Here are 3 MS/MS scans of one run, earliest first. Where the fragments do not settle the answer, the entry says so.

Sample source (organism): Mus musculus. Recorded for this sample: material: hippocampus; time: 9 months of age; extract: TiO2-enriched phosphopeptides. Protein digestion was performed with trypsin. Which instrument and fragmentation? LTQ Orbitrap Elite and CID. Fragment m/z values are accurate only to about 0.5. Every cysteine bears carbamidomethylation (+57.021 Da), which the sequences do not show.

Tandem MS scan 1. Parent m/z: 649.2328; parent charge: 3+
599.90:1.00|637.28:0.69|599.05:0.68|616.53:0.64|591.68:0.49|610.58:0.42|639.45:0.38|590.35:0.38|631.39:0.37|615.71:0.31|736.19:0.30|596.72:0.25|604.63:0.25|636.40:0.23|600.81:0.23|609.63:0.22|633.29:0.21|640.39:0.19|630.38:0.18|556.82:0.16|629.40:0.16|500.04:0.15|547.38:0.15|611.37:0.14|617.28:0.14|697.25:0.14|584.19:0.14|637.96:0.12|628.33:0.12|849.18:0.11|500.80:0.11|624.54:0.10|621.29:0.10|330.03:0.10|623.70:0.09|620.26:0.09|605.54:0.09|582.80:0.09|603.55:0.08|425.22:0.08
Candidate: ES[+79.9663]S[+79.9663]ESTNTTIEDEDTK
ID confidence: very low, 10%
Competing matches: ESS[+79.9663]ES[+79.9663]TNTTIEDEDTK (very low, 10%); ES[+79.9663]SES[+79.9663]TNTTIEDEDTK (very low, 10%); ESS[+79.9663]ESTNT[+79.9663]TIEDEDTK (very low, 5%); anything else (moderate, 65%)
Explained peaks (top candidate):
m/z 736.19: y6
m/z 425.22: y7(2+)
m/z 556.82: b10-H3PO4(2+)
m/z 621.29: b11-H3PO4(2+)
m/z 616.53: precursor-H3PO4(3+)

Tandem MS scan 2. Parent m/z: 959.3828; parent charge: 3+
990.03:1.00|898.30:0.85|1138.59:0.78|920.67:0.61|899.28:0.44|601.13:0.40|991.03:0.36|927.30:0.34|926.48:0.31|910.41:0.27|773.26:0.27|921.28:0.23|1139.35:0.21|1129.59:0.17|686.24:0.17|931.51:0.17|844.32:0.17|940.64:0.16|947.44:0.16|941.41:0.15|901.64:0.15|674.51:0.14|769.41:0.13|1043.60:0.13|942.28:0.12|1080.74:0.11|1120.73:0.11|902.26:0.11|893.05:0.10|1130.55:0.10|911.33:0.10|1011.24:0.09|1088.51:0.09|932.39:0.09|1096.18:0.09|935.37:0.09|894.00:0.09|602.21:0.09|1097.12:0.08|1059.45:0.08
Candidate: EAAEAEPAEPSS[+79.9663]PAAEAEGASASSTSS[+79.9663]PK
ID confidence: low, 45%
Competing matches: EAAEAEPAEPS[+79.9663]SPAAEAEGASASSTSS[+79.9663]PK (very low, 15%); EAAEAEPAEPSS[+79.9663]PAAEAEGASASSTS[+79.9663]SPK (very low, 10%); EAAEAEPAEPSS[+79.9663]PAAEAEGASASS[+79.9663]TSSPK (very low, 5%); anything else (very low, 25%)
Explained peaks (top candidate):
m/z 686.24: y6
m/z 773.26: y7
m/z 844.32: y8
m/z 1059.45: y11
m/z 990.03: y20(2+)
m/z 1138.59: y23(2+)
m/z 601.13: b6
m/z 769.41: b8
m/z 898.30: b9
m/z 1096.18: b23(2+)
m/z 926.48: precursor-H3PO4(3+)
m/z 602.21: b6 iso1
m/z 899.28: b9 iso1

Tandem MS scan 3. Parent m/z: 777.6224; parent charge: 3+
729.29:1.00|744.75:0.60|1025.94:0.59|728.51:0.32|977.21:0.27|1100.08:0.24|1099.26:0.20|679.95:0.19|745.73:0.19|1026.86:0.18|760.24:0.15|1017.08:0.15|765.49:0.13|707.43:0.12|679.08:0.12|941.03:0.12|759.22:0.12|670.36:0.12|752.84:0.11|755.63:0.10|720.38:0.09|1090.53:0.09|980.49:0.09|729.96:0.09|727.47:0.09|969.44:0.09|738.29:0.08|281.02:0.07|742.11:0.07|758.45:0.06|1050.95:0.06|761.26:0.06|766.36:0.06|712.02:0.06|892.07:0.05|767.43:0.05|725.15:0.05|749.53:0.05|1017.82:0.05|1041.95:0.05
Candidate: AEAKEESEES[+79.9663]DEDM[+15.9949]GFGLFD
ID confidence: low, 55%
Competing matches: AEAKEES[+79.9663]EESDEDM[+15.9949]GFGLFD (very low, 35%)
Explained peaks (top candidate):
m/z 281.02: y2
m/z 765.49: b13(2+)
m/z 941.03: b16(2+)
m/z 969.44: b17(2+)
m/z 1025.94: b18(2+)
m/z 1099.26: b19(2+)
m/z 727.47: b7-H2O
m/z 892.07: b16-H3PO4(2+)
m/z 977.21: b18-H3PO4(2+)
m/z 1090.53: b19-H2O(2+)
m/z 1017.08: y18-H3PO4(2+) or b18-H2O(2+)
m/z 744.75: precursor-H3PO4(3+)